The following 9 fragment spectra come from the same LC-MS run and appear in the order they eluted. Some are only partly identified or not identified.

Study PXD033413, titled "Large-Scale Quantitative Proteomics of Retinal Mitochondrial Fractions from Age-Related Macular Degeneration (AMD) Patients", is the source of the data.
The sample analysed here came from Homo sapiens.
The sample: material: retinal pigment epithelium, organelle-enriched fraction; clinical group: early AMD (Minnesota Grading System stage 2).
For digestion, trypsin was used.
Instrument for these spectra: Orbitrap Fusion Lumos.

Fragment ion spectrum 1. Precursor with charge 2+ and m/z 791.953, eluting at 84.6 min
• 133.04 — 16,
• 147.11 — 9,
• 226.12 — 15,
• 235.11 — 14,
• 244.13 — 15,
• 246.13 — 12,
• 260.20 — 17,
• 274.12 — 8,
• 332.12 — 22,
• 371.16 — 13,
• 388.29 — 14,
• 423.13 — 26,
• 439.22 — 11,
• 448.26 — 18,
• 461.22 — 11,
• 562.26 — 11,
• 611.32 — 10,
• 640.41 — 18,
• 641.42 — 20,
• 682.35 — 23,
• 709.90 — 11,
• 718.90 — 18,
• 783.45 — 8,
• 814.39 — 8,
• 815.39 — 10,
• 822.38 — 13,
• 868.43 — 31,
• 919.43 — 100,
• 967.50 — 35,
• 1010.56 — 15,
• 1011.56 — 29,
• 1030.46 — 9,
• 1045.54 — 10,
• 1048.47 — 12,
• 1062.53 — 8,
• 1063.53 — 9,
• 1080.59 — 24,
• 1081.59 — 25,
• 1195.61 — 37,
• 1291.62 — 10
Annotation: y1 +K (147.11); y2 +L (260.20); y3 +K (388.29); b4 (448.26); b5 +Y (611.32); b6 +A (682.35); b7 +W (868.43); b8 +V (967.50); b9 +L (1080.59); b10 +D (1195.61); b12^2 +KL (718.90); b3-H2O (274.12); b12-H2O^2 (709.90); b9 M+1 (1081.59)
Possible sequences:
1) GSFK(me2)YAWVLDKLK - highly likely, 90%
Formula: C78H119N17O18
Monoisotopic mass: 1581.8919 Da
Intensity explained: 39%

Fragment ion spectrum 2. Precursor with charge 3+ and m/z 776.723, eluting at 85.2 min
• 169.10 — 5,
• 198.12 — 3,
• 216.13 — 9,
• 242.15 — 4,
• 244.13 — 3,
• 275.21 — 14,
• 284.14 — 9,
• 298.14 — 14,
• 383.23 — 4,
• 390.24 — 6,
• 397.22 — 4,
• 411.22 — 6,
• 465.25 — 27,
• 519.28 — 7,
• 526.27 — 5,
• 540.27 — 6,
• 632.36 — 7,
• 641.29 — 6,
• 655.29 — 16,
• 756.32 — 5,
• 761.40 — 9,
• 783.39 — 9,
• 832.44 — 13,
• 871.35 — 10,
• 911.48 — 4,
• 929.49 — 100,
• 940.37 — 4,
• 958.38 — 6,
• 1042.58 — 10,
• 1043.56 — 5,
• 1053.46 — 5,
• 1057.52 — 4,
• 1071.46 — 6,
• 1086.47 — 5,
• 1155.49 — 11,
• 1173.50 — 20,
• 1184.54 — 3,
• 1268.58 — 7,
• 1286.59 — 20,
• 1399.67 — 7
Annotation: y2 +KK (275.21); y3 +D (390.24); y4 +E (519.28); y5 +I (632.36); y6 +E (761.40); y7 +A (832.44); y8 +P (929.49); y8^2 (465.25); y9 +L (1042.58); b2 +SK (216.13); b9 (1086.47); b10 +S (1173.50); b11 +L (1286.59); b12 +L (1399.67); y8-H2O (911.48); b2-H2O (198.12); b10-H2O (1155.49); b11-H2O (1268.58); PA internal (169.10); DK internal (244.13); PW internal (284.14); PAE internal (298.14); PWL internal (397.22); LPAE internal (411.22); PWLE internal (526.27); PAEIE internal (540.27); PWLED internal (641.29); PAEIED internal (655.29); PWLEDD internal (756.32)
Possible sequences:
1) SKPWLEDDDSLLPAEIEDKK - almost certain, 99%
Formula: C103H162N24O37
Monoisotopic mass: 2327.1533 Da
Intensity explained: 86%
Source protein: Interphotoreceptor matrix proteoglycan 2 (IMPG2, Q9BZV3)

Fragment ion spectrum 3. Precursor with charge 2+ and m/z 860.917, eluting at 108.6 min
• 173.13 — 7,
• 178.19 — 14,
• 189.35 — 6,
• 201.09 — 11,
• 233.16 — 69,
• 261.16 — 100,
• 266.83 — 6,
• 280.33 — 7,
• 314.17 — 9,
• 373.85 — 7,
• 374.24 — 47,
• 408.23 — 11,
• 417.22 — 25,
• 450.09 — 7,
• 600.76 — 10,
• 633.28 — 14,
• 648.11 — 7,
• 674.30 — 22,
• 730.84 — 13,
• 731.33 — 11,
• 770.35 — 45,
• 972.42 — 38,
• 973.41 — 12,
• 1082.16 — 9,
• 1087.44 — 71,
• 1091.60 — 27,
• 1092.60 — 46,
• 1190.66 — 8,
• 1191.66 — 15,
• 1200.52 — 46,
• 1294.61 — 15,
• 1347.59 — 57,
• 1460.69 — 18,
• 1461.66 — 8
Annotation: y3 +NQR (417.22); y6 +HTD (770.35); y8 +SD (972.42); y9 +D (1087.44); y10 +I (1200.52); y10^2 (600.76); y11 +F (1347.59); y11^2 (674.30); y12 +I (1460.69); y12^2 (730.84); b2 +LF (261.16); b3 +I (374.24); a2 (233.16); FIF internal (408.23)
Possible sequences:
1) LFIFIDSDHTDNQR - almost certain, 99%
Formula: C76H113N21O25
Monoisotopic mass: 1719.8216 Da
Intensity explained: 70%
Source protein: Protein disulfide-isomerase (P4HB, P07237)

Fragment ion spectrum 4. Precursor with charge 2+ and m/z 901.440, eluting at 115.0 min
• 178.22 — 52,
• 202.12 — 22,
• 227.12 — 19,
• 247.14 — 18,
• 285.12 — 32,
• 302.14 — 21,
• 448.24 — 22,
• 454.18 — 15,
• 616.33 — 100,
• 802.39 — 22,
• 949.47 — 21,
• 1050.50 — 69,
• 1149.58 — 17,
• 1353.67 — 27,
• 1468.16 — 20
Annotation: y4 (448.24); y6 +PA (616.33); y8 +AD (802.39); y9 +F (949.47); y10 +T (1050.50); y11 +V (1149.58); b13 (1353.67); b2-NH3 (227.12); FV internal (247.14)
Possible sequences:
1) SRGFGFVTFADPASVDK at M+1 - highly likely, 90%
Formula: C82H121N21O25
Monoisotopic mass: 1799.8842 Da
Intensity explained: 66%
Source protein: RNA-binding protein Musashi homolog 2 (MSI2, Q96DH6)

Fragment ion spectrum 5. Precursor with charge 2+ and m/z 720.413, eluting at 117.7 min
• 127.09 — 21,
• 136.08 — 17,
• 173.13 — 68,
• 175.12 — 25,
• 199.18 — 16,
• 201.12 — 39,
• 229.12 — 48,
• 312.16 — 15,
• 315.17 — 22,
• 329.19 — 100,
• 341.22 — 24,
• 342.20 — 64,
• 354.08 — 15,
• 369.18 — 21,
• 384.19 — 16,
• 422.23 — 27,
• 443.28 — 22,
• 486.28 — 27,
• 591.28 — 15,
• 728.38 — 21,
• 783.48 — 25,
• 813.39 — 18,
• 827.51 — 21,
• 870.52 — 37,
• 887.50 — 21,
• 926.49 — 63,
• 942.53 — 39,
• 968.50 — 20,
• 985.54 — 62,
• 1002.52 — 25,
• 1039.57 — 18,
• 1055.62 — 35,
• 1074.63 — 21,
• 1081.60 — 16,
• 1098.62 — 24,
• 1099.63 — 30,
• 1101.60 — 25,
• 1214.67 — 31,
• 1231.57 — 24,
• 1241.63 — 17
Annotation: y1 +R (175.12); y3 +PG (329.19); y4 +R(cit) (486.28); y7 +ALL (783.48); y8 +S (870.52); y9 +D (985.54); y10 +L (1098.62); b2 +ID (229.12); b3 +I (342.20); b7 (728.38); y3-NH3 (312.16); y10-NH3 (1081.60); a2 (201.12); y10 M+1 (1099.63)
Possible sequences:
1) IDILDSALLR(cit)PGR - highly likely, 90%
Formula: C63H110N18O20
Monoisotopic mass: 1438.8144 Da
Intensity explained: 45%
Source protein: 26S proteasome regulatory subunit 8 (PSMC5, P62195)

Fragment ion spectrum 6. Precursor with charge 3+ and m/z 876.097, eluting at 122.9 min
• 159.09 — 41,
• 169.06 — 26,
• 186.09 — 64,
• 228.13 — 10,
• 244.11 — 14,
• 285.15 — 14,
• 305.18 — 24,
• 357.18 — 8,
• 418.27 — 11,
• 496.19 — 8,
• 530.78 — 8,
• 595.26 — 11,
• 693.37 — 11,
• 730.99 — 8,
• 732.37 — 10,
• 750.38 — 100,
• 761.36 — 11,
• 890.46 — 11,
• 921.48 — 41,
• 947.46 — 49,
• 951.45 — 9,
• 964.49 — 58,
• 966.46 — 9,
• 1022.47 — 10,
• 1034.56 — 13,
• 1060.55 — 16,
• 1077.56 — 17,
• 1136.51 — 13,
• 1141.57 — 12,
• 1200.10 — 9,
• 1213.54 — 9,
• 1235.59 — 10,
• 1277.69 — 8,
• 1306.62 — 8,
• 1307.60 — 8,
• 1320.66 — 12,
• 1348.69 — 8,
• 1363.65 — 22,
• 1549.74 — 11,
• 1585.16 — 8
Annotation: y3 +GTK (305.18); y4 +L (418.27); y7 +GSM (693.37); y8 +G (750.38); y10 +GR(cit) (964.49); y11 +L (1077.56); y13 +GW (1320.66); b2 +GQ (186.09); b3 +V (285.15); b10 (1136.51); b11 +V (1235.59); b12 +A (1306.62); b13 +G (1363.65); b14 +W (1549.74); y8-H2O (732.37); y10-NH3 (947.46); y11-NH3 (1060.55); y11-NH3^2 (530.78); b2-NH3 (169.06); QV internal (228.13); GW internal (244.11); VQE internal (357.18); GWHD internal (496.19); imm. W (159.09)
Possible sequences:
1) GQVQEVGWHDVAGWLGR(cit)GGSMLGTK - highly likely, 90%
Formula: C115H176N34O35S
Monoisotopic mass: 2625.2758 Da
Intensity explained: 75%
Source protein: ATP-dependent 6-phosphofructokinase, liver type (PFKL, P17858)

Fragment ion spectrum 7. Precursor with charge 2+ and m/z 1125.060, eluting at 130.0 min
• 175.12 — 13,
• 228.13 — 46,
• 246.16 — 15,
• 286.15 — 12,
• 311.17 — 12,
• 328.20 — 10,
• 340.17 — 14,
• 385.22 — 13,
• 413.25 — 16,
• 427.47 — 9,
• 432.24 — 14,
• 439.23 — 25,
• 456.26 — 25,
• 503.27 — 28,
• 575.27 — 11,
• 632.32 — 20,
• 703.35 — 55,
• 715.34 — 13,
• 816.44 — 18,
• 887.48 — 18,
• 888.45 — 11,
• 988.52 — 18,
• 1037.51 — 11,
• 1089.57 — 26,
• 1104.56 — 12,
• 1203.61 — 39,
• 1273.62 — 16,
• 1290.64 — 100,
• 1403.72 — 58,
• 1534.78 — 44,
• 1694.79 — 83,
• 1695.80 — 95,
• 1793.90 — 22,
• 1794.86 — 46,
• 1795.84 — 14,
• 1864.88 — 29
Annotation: y1 +R (175.12); y2 +A (246.16); y3 +W (432.24); y4 +A (503.27); y5 +E (632.32); y6 +A (703.35); y7 +I (816.44); y8 +A (887.48); y9 +T (988.52); y10 +T (1089.57); y11 +N (1203.61); y12 +S (1290.64); y13 +L (1403.72); y14 +M (1534.78); y15 +C(cam) (1694.79); y16 +V (1793.90); y17 +A (1864.88); b3 +VQ(deam)R (385.22); b4 +A (456.26); y12-NH3 (1273.62); b4-NH3 (439.23); y15 M+1 (1695.80)
Possible sequences:
1) VQ(deam)RAVC(cam)MLSNTTAIAEAWAR - highly likely, 90%
Formula: C95H157N29O30S2
Monoisotopic mass: 2248.1093 Da
Intensity explained: 77%

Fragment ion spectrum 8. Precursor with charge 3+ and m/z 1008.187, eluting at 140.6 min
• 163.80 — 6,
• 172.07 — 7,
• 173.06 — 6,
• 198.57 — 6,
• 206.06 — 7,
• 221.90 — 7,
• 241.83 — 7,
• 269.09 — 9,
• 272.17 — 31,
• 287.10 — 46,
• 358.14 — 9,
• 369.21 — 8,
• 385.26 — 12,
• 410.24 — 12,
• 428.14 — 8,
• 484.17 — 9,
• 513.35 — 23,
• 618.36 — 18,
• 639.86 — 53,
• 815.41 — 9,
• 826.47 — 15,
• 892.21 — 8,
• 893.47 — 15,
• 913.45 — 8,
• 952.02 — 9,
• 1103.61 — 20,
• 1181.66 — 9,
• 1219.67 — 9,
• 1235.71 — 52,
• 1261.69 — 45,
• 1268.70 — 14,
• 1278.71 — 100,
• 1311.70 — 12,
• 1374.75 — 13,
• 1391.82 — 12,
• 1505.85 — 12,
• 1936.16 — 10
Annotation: y3 +PLR (385.26); y4 +K (513.35); y7 +PTD (826.47); y10 +PTR(cit) (1181.66); y11 +P (1278.71); y11^2 (639.86); y19^2 (1103.61); b2 +DG (173.06); b3 +N (287.10); b4 +A (358.14); y11-NH3 (1261.69); b3-H2O (269.09); b5-NH3 (428.14); GN internal (172.07)
Possible sequences:
1) DGNASGTTLLEALDC(cam)ILPPTR(cit)PTDKPLR - about even, 40%

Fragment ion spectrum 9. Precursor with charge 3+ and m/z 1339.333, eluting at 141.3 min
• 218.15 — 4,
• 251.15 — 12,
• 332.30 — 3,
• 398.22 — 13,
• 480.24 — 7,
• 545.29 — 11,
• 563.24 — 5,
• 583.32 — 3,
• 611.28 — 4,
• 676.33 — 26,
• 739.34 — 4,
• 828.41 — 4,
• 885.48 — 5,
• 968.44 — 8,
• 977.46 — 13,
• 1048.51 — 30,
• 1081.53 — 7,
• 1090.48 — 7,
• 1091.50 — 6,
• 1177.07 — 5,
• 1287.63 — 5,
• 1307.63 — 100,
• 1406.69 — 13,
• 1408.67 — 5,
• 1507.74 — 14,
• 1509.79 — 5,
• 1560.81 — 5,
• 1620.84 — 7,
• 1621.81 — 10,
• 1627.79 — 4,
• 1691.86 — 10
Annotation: y2 +AK (218.15); y4 +FD (480.24); y6 +QM (739.34); y8 +TQ (968.44); y9 +L (1081.53); y11 +PE (1307.63); y12 +V (1406.69); y13 +T (1507.74); y14 +L (1620.84); y15 +A (1691.86); b2 +LH (251.15); b3 +F (398.22); b4 +F (545.29); b5 +M (676.33); b8 +PGF (977.46); b9 +A (1048.51); HFFM internal (563.24); PGFAPL internal (583.32)
Possible sequences:
1) LHFFMPGFAPLTSRGSQQ(deam)YRALTVPELTQQMFDAK at M+2 - less likely, 35%
2) LHFFMPGFAPLTSRGSQ(deam)QYRALTVPELTQQMFDAK at M+2 - less likely, 35%
3) LHFFMPGFAPLTSRGSQQYRALTVPELTQQMFDAK at M+3 - less likely, 20%